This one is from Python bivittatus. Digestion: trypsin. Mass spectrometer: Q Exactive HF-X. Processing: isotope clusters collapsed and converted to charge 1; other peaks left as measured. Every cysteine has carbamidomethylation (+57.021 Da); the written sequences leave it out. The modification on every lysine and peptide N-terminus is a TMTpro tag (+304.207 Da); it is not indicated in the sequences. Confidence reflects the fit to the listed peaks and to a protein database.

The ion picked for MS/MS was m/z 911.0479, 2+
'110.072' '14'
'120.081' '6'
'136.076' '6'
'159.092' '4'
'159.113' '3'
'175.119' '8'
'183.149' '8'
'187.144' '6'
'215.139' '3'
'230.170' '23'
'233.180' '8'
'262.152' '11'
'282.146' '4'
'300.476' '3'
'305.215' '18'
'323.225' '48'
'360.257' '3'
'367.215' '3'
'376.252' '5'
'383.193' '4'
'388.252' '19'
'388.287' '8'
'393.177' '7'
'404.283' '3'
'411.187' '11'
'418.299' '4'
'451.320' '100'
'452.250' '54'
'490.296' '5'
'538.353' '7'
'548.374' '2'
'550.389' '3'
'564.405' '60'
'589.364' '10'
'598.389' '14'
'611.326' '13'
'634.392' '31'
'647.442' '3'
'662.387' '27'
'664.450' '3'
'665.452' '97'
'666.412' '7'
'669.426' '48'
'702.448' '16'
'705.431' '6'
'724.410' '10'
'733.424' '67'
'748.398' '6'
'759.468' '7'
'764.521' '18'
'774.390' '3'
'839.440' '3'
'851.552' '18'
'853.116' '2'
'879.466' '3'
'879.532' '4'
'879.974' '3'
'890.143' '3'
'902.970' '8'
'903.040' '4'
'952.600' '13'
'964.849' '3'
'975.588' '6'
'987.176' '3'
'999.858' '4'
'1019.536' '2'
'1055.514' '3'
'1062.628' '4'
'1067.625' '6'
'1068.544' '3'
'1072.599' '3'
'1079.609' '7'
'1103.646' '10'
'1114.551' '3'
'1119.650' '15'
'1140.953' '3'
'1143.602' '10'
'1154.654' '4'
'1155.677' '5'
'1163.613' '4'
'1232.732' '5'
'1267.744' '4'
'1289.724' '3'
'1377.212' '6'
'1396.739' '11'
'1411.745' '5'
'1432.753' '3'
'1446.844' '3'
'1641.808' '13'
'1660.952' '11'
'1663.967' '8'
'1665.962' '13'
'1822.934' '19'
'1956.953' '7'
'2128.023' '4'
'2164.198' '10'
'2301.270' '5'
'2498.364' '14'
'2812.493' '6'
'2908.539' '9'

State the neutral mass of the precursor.
First m/z − 1.00728, then × 2: 1820.081 Da.

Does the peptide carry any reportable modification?
No, there is none to report.

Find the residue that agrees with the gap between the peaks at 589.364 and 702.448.
Here the gap is 113.084, a match for leucine or isoleucine (L/I) with its residue mass of 113.084.

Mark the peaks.
159.09 is imm. W, 305.22 is cleaved tag, 376.25 is b1, 451.32 is y1, 490.30 is b2, 538.35 is y2, 589.36 is b3, 666.41 is y3, 702.45 is b4, 759.47 is b5, 1062.63 is y6, 1119.65 is y7, 1155.68 is b8, 1232.73 is y8

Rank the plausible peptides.
ANVIGPWIQSK
How sure: almost certain
Not ruled out: none

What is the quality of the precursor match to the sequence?
With a calculated m/z of 911.0476, the error comes to +0.4 ppm.

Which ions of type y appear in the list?
y1, y2, y3, y6, y7 and y8.

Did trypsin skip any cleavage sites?
None.

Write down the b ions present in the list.
b1, b2, b3, b4, b5 and b8.